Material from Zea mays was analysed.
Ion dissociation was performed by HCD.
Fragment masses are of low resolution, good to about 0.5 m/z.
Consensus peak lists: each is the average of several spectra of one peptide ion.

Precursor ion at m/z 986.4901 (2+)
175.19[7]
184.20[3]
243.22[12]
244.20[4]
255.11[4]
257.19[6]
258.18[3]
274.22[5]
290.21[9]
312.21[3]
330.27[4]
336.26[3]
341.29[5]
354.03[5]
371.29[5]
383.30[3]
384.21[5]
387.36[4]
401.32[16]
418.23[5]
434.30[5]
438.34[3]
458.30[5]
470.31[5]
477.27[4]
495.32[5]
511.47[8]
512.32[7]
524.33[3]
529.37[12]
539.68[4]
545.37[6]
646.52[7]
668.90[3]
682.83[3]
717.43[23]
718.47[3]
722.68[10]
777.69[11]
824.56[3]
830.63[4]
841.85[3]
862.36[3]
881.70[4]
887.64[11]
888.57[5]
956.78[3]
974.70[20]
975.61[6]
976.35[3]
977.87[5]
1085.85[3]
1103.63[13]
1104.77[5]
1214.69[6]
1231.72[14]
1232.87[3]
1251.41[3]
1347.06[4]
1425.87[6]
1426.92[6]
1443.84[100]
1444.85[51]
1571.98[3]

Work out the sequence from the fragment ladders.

With a charge of 2+, the precursor at m/z 986.4901 amounts to 1970.966 Da as a neutral molecule.

Reading the y ions from the C-terminus, with water plus a proton (19.018) as the start:
y1 175.19: +156.17 = R
y2 274.22: +99.03 = V
y3 387.36: +113.14 = L/I
y4 458.30: +70.94 = A
y5 545.37: +87.07 = S
y6 646.52: +101.15 = T
y7 717.43: +70.91 = A
y8 830.63: +113.20 = L/I
y9 887.64: +57.01 = G
y10 974.70: +87.06 = S
y11 1103.63: +128.93 = E
y12 1231.72: +128.09 = K/Q
y14 1443.84: +212.12 = perhaps D + P, or L/I + V (order unknown)
y15 1571.98: +128.14 = K/Q
Last y -> MH+ (whole peptide): 399.99 = a gap of unknown composition

The b ions, taken from the N-terminus, build up from a proton (1.007):
b? 401.32: +400.31 = a gap of unknown composition
b? 529.37: +128.05 = K/Q

So far the sequence reads [400.31](K/Q)[212.12](K/Q)ESGLATSALVR, with masses in place of the unread parts. Leu and Ile weigh the same, so both are written L.

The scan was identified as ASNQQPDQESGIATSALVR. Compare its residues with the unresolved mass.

Gap 400.31 -> ASNQ (400.171)
Gap 212.12 -> PD (212.080)
Calculated mass 1970.966 Da; observed 1970.966 Da.

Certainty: almost certain, 99%
Fragment matches: y14 = 1443.84, y14 M+1 = 1444.85, y7 = 717.43, y10 = 974.70, b4 = 401.32, y12 = 1231.72, y11 = 1103.63, b5 = 529.37, y9 = 887.64, y15-H2O++ = 777.69, y14++ = 722.68, y1 = 175.19, y6 = 646.52, y14-H2O = 1425.87, y2-NH3 = 257.19, y5 = 545.37, y10 M+1 = 975.61, y12-NH3 = 1214.69, b4-NH3 = 384.21, y9 M+1 = 888.57, y2 = 274.22, y11 M+1 = 1104.77, y4 = 458.30, y8 = 830.63, y3 = 387.36, b3-H2O = 255.11, y15 = 1571.98, b4-H2O = 383.30, y7 M+1 = 718.47, y10-H2O = 956.78, y12 M+1 = 1232.87